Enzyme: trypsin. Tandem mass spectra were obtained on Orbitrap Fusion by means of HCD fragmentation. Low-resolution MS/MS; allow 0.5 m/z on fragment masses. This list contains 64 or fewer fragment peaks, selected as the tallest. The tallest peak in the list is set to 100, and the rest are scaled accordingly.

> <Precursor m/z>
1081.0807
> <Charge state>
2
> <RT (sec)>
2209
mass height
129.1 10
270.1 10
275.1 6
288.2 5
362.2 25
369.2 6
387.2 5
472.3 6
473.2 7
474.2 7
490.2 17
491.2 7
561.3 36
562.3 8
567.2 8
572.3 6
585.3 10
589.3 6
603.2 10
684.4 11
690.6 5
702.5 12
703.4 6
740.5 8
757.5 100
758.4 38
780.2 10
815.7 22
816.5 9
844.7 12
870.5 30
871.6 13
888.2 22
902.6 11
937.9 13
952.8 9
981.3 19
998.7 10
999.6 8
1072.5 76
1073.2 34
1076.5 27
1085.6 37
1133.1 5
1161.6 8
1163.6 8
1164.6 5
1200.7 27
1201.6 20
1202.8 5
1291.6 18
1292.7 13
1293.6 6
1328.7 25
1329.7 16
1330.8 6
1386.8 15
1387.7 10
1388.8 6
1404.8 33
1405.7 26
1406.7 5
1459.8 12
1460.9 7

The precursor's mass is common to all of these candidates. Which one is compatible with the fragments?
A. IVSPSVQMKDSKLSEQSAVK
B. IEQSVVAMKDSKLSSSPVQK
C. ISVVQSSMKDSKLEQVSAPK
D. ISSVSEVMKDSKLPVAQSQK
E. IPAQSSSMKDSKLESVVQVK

Choose D, ISSVSEVMKDSKLPVAQSQK. Per candidate, the matched b and y ions number 3 for A, 2 for B, 8 for C, 25 for D and 4 for E.

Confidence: 0.99
Identified fragments:
y1-H2O: 129.1
b3-H2O: 270.1
y2: 275.1
b3: 288.2
y3: 362.2
b4-H2O: 369.2
b4: 387.2
y4-H2O: 472.3
y4-NH3: 473.2
b5: 474.2
y4: 490.2
y4 13C: 491.2
y5: 561.3
y5 13C: 562.3
b6-H2O: 585.3
b6: 603.2
b7-H2O: 684.4
b7: 702.5
b7 13C: 703.4
y7-NH3: 740.5
y7: 757.5
y7 13C: 758.4
y14^2+: 780.2
y15^2+: 844.7
y8: 870.5
y8 13C: 871.6
y16^2+: 888.2
y17^2+: 937.9
y18^2+: 981.3
y9: 998.7
y9 13C: 999.6
prec-H2O^2+: 1072.5
b10: 1076.5
y10: 1085.6
b11: 1163.6
b11 13C: 1164.6
y11: 1200.7
y11 13C: 1201.6
b12: 1291.6
b12 13C: 1292.7
y12: 1328.7
y12 13C: 1329.7
b13-H2O: 1386.8
b13: 1404.8
b13 13C: 1405.7
y13: 1459.8
y13 13C: 1460.9